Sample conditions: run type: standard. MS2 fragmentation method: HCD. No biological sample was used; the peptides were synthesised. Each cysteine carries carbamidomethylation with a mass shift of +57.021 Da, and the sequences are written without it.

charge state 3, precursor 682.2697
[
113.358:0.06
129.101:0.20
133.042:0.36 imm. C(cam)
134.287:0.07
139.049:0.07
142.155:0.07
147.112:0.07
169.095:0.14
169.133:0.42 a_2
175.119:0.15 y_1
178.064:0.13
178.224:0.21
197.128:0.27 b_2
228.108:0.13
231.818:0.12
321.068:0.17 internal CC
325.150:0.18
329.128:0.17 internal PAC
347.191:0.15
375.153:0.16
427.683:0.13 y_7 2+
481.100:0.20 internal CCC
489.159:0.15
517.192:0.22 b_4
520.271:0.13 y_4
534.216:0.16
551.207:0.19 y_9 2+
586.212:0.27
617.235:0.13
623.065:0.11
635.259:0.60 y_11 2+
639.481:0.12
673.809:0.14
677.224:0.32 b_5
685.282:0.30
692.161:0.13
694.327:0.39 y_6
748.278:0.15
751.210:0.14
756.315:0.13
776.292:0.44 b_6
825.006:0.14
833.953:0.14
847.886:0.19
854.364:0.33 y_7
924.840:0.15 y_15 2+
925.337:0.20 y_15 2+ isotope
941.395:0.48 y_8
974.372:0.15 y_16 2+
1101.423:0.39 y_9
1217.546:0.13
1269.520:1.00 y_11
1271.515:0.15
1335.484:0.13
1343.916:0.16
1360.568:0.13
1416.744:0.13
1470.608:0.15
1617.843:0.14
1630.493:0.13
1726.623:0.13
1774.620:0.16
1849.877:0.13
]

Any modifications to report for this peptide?
No, there is none to report.

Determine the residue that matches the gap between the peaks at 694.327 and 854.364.
The spacing of 160.037 matches cysteine (C) with carbamidomethylation, whose residue mass is 160.031.

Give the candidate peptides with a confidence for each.
* PVCCCVPACSCSSCGKR - 0.99

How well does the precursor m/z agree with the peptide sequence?
Since the calculated m/z is 682.2698, the error works out to -0.1 ppm.

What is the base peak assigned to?
m/z 1269.520: y_11, the last 11 residues (PACSCSSCGKR), charge 1+.

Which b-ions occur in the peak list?
b2, b4, b5 and b6.

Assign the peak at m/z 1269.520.
m/z 1269.520 is y_11: the last 11 residues (PACSCSSCGKR), charge 1+.